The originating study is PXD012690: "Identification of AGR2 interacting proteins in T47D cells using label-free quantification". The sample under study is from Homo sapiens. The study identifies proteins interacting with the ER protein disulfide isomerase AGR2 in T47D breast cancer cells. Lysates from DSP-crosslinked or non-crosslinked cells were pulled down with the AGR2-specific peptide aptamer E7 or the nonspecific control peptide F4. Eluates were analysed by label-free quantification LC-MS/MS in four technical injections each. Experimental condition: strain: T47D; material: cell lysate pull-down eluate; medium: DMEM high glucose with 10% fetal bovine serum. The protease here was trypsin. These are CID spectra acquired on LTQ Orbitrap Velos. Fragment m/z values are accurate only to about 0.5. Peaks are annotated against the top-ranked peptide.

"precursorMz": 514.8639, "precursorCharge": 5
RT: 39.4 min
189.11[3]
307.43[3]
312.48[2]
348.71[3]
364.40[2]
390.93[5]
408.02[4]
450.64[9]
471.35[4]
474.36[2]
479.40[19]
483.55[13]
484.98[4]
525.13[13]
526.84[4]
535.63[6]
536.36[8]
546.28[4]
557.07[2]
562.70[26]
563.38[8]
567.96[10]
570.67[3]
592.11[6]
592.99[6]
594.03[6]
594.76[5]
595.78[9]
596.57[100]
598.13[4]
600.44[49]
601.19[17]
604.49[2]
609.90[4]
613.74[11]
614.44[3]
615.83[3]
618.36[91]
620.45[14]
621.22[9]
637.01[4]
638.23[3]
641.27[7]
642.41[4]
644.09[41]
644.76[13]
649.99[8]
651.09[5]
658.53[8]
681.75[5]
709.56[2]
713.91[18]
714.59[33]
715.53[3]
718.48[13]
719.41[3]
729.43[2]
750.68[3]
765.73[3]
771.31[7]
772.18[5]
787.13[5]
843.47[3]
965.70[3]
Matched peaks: b_2 at 189.11, y_12+++ at 479.40, y_13+++ at 525.13, y_14+++ at 562.70, y_15+++ at 600.44, b_11++ at 637.01, y_16+++ at 644.09, y_11++ at 649.99, y_12++ at 718.48, y_14++ at 843.47, y_16++ at 965.70
Proposed peptides:
#1 TSNKPLMIIHHLDEC[Carbamidomethyl]PHSQ[Deamidated]ALK (70%)